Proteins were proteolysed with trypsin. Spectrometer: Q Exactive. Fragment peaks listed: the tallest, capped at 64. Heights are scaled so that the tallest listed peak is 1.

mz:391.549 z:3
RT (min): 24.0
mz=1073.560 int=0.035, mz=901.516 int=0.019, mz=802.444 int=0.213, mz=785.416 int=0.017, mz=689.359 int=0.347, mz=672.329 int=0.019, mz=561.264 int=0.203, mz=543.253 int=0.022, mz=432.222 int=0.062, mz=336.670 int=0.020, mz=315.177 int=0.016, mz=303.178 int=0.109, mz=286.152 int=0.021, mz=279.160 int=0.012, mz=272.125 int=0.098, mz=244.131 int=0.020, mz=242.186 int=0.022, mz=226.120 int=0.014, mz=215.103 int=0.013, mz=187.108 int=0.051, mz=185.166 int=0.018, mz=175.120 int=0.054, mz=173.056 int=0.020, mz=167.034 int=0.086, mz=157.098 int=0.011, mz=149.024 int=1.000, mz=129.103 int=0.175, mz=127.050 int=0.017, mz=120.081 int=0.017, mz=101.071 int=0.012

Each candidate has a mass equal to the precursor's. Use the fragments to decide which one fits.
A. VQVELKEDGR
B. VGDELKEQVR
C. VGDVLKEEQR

Answer: C, VGDVLKEEQR.

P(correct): 99%
Peak identities: y1 (175.120); y2 (303.178); y3 (432.222); y4 (561.264); y5 (689.359); y6 (802.444); y7 (901.516); y9 (1073.560); b2 (157.098); b3 (272.125); y2-NH3 (286.152); y4-H2O (543.253); y5-NH3 (672.329); y5-NH3++ (336.670); y6-NH3 (785.416); a2 (129.103); a3 (244.131); GD internal (173.056); DV-CO internal (187.108); DV internal (215.103); LK internal (242.186); Imm-Q (101.071)